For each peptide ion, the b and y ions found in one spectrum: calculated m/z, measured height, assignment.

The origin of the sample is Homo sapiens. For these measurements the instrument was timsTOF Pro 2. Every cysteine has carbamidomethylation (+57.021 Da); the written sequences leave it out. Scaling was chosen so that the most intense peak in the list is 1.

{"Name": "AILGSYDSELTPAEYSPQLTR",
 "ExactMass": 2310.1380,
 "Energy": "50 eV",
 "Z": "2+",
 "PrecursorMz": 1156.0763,
 "mz_values": [298.213, 355.234, 389.251, 442.266, 605.329, 614.362, 701.394, 720.356, 807.388, 864.457, 936.431, 993.500, 1049.515, 1064.537, 1150.563, 1161.590, 1262.638, 1318.652, 1375.722, 1447.695, 1504.764, 1610.758, 1697.791],
 "intensity_values": [0.363, 0.251, 0.637, 0.220, 0.680, 0.958, 0.286, 0.182, 0.406, 0.270, 0.243, 0.355, 0.394, 0.301, 0.475, 1.000, 0.367, 0.035, 0.220, 0.151, 0.224, 0.077, 0.131],
 "annotation": ["b3", "b4", "y3", "b5", "b6", "y5", "y6", "b7", "b8", "y7", "b9", "y8", "b10", "y9", "b11", "y10", "y11", "b13", "y12", "b14", "y13", "b15", "b16"]}

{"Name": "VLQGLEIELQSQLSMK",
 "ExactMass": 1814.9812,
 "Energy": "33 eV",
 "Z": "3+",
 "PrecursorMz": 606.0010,
 "mz_values": [278.153, 365.185, 398.240, 411.213, 478.269, 511.324, 606.328, 640.366, 653.340, 693.360, 753.451, 821.419, 882.493, 934.503, 1063.545, 1176.629, 1305.672],
 "intensity_values": [0.422, 0.388, 0.354, 0.432, 0.840, 0.602, 0.214, 0.126, 0.180, 1.000, 0.451, 0.835, 0.306, 0.558, 0.422, 0.306, 0.301],
 "annotation": ["y2", "y3", "b4", "y7(2+)", "y4", "b5", "y5", "b6", "y11(2+)", "y6", "b7", "y7", "b8", "y8", "y9", "y10", "y11"]}

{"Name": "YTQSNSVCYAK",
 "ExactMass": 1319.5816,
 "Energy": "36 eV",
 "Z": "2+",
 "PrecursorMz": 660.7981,
 "mz_values": [265.118, 381.213, 541.244, 640.312, 727.344, 841.387, 928.419, 1056.478, 1157.526],
 "intensity_values": [0.481, 0.305, 0.443, 0.733, 0.382, 0.489, 1.000, 0.092, 0.237],
 "annotation": ["b2", "y3", "y4", "y5", "y6", "y7", "y8", "y9", "y10"]}

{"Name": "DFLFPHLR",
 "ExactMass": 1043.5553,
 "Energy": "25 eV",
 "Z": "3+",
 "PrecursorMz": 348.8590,
 "mz_values": [288.203, 425.262, 522.315, 669.383, 782.467],
 "intensity_values": [0.626, 0.495, 1.000, 0.570, 0.551],
 "annotation": ["y2", "y3", "y4", "y5", "y6"]}

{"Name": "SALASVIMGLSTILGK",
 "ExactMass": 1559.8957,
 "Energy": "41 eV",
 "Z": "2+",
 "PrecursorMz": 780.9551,
 "mz_values": [343.198, 618.382, 642.382, 773.423, 788.488, 919.528, 943.528, 1032.612, 1218.713],
 "intensity_values": [0.918, 0.524, 1.000, 0.172, 0.410, 0.484, 0.336, 0.443, 0.517],
 "annotation": ["b4", "y6", "b7", "b8", "y8", "y9", "b10", "y10", "y12"]}

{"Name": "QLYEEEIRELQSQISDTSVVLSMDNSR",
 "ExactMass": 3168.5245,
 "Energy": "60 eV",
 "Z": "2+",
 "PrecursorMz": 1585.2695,
 "mz_values": [376.194, 663.298, 822.377, 1020.514, 1061.526, 1190.569, 1208.594],
 "intensity_values": [1.000, 0.500, 0.730, 0.090, 0.640, 0.490, 0.830],
 "annotation": ["y3", "b5", "y7", "y9", "b8", "b9", "y11"]}

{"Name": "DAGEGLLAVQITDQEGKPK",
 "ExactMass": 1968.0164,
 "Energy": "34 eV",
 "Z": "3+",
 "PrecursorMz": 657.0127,
 "mz_values": [244.093, 244.166, 372.261, 373.135, 429.282, 430.157, 508.275, 543.241, 558.325, 572.304, 621.838, 656.325, 657.357, 686.383, 713.899, 727.362, 798.951, 801.410, 826.430, 863.473, 891.983, 902.458, 927.502, 954.489, 1015.542, 1143.600, 1242.669, 1313.706, 1411.706, 1426.790],
 "intensity_values": [0.460, 0.397, 0.433, 0.603, 0.460, 0.232, 0.397, 0.455, 0.339, 0.281, 1.000, 0.424, 0.357, 0.322, 0.366, 0.424, 0.719, 0.460, 0.272, 0.455, 0.888, 0.339, 0.237, 0.339, 0.402, 0.116, 0.540, 0.174, 0.040, 0.049],
 "annotation": ["b3", "y2", "y3", "b4", "y4", "b5", "y9(2+)", "b6", "y5", "y10(2+)", "y11(2+)", "b7", "y12(2+)", "y6", "y13(2+)", "b8", "y15(2+)", "y7", "b9", "y16(2+)", "y17(2+)", "y8", "y18(2+)", "b10", "y9", "y10", "y11", "y12", "b14", "y13"]}

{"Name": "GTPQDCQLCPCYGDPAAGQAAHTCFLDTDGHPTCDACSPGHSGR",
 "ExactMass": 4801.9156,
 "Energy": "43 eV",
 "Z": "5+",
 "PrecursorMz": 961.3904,
 "mz_values": [384.188, 456.231, 464.706, 499.215, 602.235, 659.245, 697.338, 701.285, 787.304, 798.326, 857.368, 900.388, 906.363, 928.405, 963.876, 1043.432, 1060.419, 1093.953, 1317.502, 1328.540, 1401.563, 1480.565],
 "intensity_values": [0.275, 0.580, 0.717, 0.377, 0.739, 0.616, 0.290, 0.572, 0.188, 0.630, 0.297, 1.000, 0.493, 0.210, 0.471, 0.478, 0.507, 0.551, 0.341, 0.326, 0.072, 0.536],
 "annotation": ["b4", "y4", "y9(2+)", "b5", "y11(2+)", "b6", "y7", "y13(2+)", "b7", "y15(2+)", "y8", "b8", "y17(2+)", "y9", "y18(2+)", "y10", "b9", "y20(2+)", "b11", "y24(2+)", "y13", "b12"]}

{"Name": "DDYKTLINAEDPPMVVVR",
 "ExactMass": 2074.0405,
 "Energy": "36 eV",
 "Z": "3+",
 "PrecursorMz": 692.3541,
 "mz_values": [373.256, 399.239, 582.283, 613.814, 700.417, 736.351, 797.470, 849.435, 912.497],
 "intensity_values": [0.569, 1.000, 0.755, 0.623, 0.282, 0.378, 0.596, 0.335, 0.250],
 "annotation": ["y3", "y7(2+)", "b10(2+)", "y11(2+)", "y6", "b6", "y7", "b7", "y8"]}

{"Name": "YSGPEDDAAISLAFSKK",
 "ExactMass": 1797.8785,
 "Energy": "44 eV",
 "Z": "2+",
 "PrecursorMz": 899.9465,
 "mz_values": [534.219, 580.345, 649.246, 693.429, 764.273, 780.461, 835.310, 893.545, 906.348, 964.583, 1035.620, 1150.647, 1265.674],
 "intensity_values": [0.500, 1.000, 0.863, 0.490, 0.579, 0.921, 0.579, 0.951, 0.696, 0.569, 0.549, 0.196, 0.921],
 "annotation": ["b5", "y5", "b6", "y6", "b7", "y7", "b8", "y8", "b9", "y9", "y10", "y11", "y12"]}

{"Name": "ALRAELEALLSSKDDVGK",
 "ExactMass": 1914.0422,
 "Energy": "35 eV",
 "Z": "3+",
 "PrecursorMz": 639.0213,
 "mz_values": [303.203, 327.700, 392.222, 418.230, 427.740, 474.753, 531.295, 533.257, 627.856, 654.393, 661.352, 691.904, 748.384, 749.417, 783.436, 806.931, 835.416, 854.473, 884.976, 948.500, 967.557, 1061.584, 1167.673],
 "intensity_values": [0.503, 0.726, 0.675, 0.376, 0.618, 1.000, 0.605, 0.287, 0.637, 0.796, 0.471, 0.363, 0.433, 0.618, 0.873, 0.732, 0.369, 0.580, 0.446, 0.325, 0.497, 0.338, 0.344],
 "annotation": ["y3", "b6(2+)", "b7(2+)", "y4", "b8(2+)", "y9(2+)", "y10(2+)", "y5", "b12(2+)", "b6", "y6", "b13(2+)", "y7", "b14(2+)", "b7", "b15(2+)", "y8", "b8", "b17(2+)", "y9", "b9", "y10", "b11"]}

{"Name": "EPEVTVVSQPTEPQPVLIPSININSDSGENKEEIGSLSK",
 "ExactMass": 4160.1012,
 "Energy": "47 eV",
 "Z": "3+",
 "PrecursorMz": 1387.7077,
 "mz_values": [227.103, 491.282, 733.409, 841.430, 862.452, 903.939, 960.961, 1017.503, 1109.545, 1222.629, 1384.719, 1393.685, 1433.246, 1492.713],
 "intensity_values": [0.081, 0.441, 0.567, 0.982, 0.522, 0.604, 1.000, 0.721, 0.658, 0.685, 0.180, 0.874, 0.459, 0.378],
 "annotation": ["b2", "y5", "y7", "b8", "y8", "y17(2+)", "y18(2+)", "y19(2+)", "y21(2+)", "y23(2+)", "y26(2+)", "b13", "y27(2+)", "y14"]}